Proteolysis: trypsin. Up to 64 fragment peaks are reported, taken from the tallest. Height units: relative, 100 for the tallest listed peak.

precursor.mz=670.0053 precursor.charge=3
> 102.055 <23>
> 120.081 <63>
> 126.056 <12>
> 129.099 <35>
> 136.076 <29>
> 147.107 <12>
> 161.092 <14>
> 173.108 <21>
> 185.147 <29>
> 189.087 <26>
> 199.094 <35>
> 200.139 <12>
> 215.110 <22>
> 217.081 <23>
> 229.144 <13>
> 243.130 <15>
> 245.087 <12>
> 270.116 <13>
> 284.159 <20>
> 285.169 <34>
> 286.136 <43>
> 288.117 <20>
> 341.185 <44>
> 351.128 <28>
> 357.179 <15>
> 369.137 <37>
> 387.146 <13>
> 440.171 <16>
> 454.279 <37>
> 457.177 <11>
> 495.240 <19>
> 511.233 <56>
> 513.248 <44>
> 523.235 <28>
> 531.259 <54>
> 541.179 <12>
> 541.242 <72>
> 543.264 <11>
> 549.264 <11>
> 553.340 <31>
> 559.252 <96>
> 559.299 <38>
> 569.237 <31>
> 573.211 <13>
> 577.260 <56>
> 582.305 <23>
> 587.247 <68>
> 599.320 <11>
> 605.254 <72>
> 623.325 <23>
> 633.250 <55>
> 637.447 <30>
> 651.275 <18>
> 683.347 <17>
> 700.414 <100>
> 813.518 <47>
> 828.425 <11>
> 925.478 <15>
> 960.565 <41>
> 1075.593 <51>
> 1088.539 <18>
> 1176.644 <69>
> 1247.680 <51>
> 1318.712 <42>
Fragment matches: 102.06 a_1, 120.08 imm. F, 189.09 a_2, 217.08 b_2, 288.12 int TAD, 357.18 int ADVA, 387.15 b_4-H2O, 454.28 y_4, 553.34 y_5, 573.21 b_6-H2O, 700.41 y_6, 960.57 y_8, 1075.59 y_9, 1176.64 y_10, 1247.68 y_11, 1318.71 y_12
Best candidate: ESSTADVAATDFIFVIGHK, firm, 99%
Elemental formula: C90H138N22O30; Theoretical neutral mass: 2006.9949 Da; Bonds covered: 9 of 18; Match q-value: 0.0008